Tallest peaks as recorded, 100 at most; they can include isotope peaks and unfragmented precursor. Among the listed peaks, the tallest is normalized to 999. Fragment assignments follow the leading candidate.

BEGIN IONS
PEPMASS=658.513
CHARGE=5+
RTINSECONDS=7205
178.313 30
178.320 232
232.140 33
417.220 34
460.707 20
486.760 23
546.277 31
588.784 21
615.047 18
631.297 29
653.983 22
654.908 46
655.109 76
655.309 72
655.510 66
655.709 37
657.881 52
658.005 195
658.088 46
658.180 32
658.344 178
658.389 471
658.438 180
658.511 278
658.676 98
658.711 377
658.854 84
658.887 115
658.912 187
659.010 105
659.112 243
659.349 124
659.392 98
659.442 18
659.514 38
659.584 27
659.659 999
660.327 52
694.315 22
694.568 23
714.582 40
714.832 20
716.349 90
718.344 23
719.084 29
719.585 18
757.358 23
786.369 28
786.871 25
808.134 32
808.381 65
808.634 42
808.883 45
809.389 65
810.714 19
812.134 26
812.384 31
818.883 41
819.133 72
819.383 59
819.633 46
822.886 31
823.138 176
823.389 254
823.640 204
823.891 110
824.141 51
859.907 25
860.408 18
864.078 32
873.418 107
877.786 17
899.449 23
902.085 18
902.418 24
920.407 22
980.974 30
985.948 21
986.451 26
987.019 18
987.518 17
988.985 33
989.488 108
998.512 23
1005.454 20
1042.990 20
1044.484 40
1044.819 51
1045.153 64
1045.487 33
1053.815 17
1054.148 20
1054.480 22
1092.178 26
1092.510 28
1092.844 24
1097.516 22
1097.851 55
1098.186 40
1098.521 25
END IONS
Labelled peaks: y3+ +NQR = 417.220 | y6+ +DSV = 718.344 | y8+ +SD = 920.407 | y8++ = 460.707 | z15++ = 859.907 | z17++ +DH = 985.948 | z28+++ = 1053.815 | b20+++ = 757.358 | c12++ = 660.327 | c14++ +DH = 786.369 | c16++ +LL = 899.449 | c28+++ = 1044.484 | p-H2O^5 = 654.908 | p-NH3^5 = 655.109 | p^5 = 658.511 | p++++ = 822.886 | p-NH3^5 iso1 = 655.309 | p-NH3^5 iso2 = 655.510 | p-NH3^5 iso3 = 655.709 | p^5 iso1 = 658.711 | p^5 iso2 = 658.912 | p^5 iso3 = 659.112 | c14++ iso1 = 786.871 | z15++ iso1 = 860.408 | z17++ iso1 = 986.451 | c28+++ iso1 = 1044.819 | c28+++ iso2 = 1045.153 | c28+++ iso3 = 1045.487 | z28+++ iso1 = 1054.148 | z28+++ iso2 = 1054.480
Top hit: LNAADPDFAHHLDHLLSWESVSDDSVNQR
Certainty: 99%
PTMs: none
Molecular formula: C142H210N42O49
Monoisotopic mass: 3287.5232 Da
Matched intensity: 26%
Backbone bonds with an ion: 9 of 28
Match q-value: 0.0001
Residues the ladder does not order: N2-L12, D13-H14, S17-S20, S22-D23, D24-V26, N27-Q28

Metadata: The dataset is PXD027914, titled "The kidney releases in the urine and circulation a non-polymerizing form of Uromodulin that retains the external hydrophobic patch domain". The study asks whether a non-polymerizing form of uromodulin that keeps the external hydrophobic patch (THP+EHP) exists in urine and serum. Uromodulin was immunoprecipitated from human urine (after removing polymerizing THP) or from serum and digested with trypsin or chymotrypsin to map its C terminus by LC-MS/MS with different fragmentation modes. Sample conditions: organism: Homo sapiens; method: Orbitrap Fusion Lumos, trypsin digest, EThcD. The proteins underwent trypsin digestion. Fragmentation mode: EThcD.